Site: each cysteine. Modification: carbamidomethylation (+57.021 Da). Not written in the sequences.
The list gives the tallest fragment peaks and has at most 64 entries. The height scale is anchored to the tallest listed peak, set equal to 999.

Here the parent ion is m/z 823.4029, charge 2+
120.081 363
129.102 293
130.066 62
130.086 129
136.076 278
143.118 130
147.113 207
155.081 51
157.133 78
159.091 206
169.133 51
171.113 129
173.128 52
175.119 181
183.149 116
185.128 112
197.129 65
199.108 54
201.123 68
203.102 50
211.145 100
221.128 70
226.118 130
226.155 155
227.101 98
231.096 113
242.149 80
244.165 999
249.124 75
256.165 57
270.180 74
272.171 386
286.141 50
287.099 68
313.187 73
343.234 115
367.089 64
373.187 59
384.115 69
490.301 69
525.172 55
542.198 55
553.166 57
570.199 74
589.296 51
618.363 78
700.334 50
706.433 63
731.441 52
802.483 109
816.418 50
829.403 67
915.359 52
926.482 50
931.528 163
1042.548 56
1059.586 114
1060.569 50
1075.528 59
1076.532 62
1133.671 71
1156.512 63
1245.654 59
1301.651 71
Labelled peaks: {"y1 +K": 147.11, "y2 +P": 244.17, "y3 +V": 343.23, "y4 +F": 490.30, "y5 +Q": 618.36, "y6 +L": 731.44, "y7 +A": 802.48, "y8 +E": 931.53, "y9 +Q": 1059.59, "y10 +W": 1245.65, "b3 +NN(deam)G": 287.10, "b8": 915.36, "b10 +LQ": 1156.51, "y1-H2O": 129.10, "y1-NH3": 130.09, "y2-H2O": 226.16, "y9-NH3": 1042.55, "b4-NH3": 384.12, "b5-NH3": 570.20, "int(AL-CO)": 157.13, "int(VP-CO)": 169.13, "int(AL)": 185.13, "int(VP)": 197.13, "int(LQ)": 242.15, "int(ALQ)": 313.19, "imm F": 120.08, "imm W": 159.09}
Interpretation: NN(deam)GNWQEALQFVPK
Estimated confidence: good
Not ruled out: N(deam)NGNWQEALQFVPK [speculative]
Same sequence; the site is what is uncertain.
Formula: C74H108N20O23
Theoretical neutral mass: 1644.7896 Da
Error: +1.0 ppm
Backbone bonds with an ion: 11 of 13
Source protein: tRNA methyltransferase 10 homolog C (TRMT10C, Q7L0Y3)
Location: 365-378
Taxon: Homo sapiens
Precursor neutral mass: 1644.791 Da
Order not fixed by the main ion series: N1-G3

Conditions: The sample comes from Homo sapiens. Recorded for this sample: material: cell line; strain: COV318. Proteolysis: trypsin. Fragmented by HCD.